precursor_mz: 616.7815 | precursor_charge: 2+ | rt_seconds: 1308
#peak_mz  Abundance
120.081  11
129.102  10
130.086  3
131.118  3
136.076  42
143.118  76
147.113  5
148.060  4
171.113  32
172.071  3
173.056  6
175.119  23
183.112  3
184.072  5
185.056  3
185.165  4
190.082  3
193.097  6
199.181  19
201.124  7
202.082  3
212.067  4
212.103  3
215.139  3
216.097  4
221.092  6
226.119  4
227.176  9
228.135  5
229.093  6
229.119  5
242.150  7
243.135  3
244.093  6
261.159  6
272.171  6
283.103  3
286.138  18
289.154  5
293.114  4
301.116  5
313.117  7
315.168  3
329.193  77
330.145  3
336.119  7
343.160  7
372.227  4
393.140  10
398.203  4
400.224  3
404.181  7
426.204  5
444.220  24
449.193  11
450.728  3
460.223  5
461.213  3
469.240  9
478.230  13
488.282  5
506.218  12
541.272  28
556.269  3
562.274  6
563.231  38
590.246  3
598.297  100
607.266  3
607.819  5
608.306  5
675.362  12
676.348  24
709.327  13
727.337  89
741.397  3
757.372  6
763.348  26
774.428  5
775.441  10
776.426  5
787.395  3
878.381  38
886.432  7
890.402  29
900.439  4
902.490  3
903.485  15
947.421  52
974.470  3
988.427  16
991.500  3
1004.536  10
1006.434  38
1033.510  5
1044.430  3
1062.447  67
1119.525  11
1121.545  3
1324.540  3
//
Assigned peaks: 175.119: y(1) +R; 272.171: y(2) +P; 329.193: y(3) +G; 444.220: y(4) +D; 541.272: y(5) +P; 598.297: y(6) +G; 727.337: y(7) +Q[Deamidated]; 890.402: y(8) +Y; 947.421: y(9) +G; 1062.447: y(10) +D; 171.113: b(2) +GL; 286.138: b(3) +D; 343.160: b(4) +G; 426.204: y(4)-H2O; 709.327: y(7)-H2O; 1044.430: y(10)-H2O; 143.118: a(2); 315.168: a(4); 173.056: internal-DG; 193.097: internal-GY-CO; 201.124: internal-LD-CO; 221.092: internal-GY; 229.119: internal-LD; 293.114: internal-YQ[Deamidated]; 336.119: internal-DGY; 136.076: imm. Y
Best match: GLDGYQ[Deamidated]GPDGPR
Posterior probability: 99%
PTMs: deamidation on Q6 | Chemical formula: C52H77N15O20 | Monoisotopic mass: 1231.5469 Da | Precursor mass error: +1.2 ppm | Bonds covered: 10 of 11 | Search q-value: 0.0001 | Source protein: Collagen alpha-2(IV) chain (COL4A2, P08572) | Protein positions: 323-334 | Order taken from the database: G1-L2

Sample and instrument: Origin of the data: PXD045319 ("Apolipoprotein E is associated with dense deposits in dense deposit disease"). The sample under study is from Homo sapiens. Recorded for this sample: material: laser-microdissected glomeruli (FFPE kidney biopsy). Cleaved with trypsin.